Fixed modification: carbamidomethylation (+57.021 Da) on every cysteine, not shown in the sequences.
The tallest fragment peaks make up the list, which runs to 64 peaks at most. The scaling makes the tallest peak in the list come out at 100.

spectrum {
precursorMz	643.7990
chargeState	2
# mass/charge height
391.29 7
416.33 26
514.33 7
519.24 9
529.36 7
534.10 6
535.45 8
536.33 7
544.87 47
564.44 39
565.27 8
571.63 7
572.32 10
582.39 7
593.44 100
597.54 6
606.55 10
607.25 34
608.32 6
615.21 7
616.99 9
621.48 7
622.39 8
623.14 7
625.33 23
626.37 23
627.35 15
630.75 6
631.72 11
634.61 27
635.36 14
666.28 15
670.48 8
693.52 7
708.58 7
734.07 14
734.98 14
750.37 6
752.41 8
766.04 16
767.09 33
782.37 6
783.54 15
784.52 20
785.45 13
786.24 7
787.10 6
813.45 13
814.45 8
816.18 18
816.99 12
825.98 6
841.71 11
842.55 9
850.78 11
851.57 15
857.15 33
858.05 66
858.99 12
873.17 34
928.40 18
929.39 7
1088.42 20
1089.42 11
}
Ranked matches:
  TPCDFFQMLK 0.99
Formula: C58H87N13O16S2
Calculated monoisotopic mass: 1285.5835 Da
Precursor mass error: -0.1 ppm
Intensity explained: 29%
Bonds covered: 7 of 9
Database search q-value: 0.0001
Observed mass: 1285.583 Da
Fragment matches: 593.44 (y(9)++); 544.87 (y(8)++); 634.61 (precursor-H2O++); 1088.42 (y(8)); 928.40 (y(7)); 666.28 (y(5)); 813.45 (y(6)); 1089.42 (y(8) 13C); 519.24 (y(4)); 814.45 (y(6) 13C); 391.29 (y(3)); 929.39 (y(7) 13C); 750.37 (b(6)-H2O)

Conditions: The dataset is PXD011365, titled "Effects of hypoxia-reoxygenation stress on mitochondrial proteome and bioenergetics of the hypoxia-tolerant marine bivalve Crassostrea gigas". Sample source (organism): Magallana gigas. The sample: material: gill mitochondria; extract: phosphoprotein-enriched mitochondrial proteins. Proteins were subjected to digestion with trypsin. Expect fragment mass errors of up to 0.5 m/z.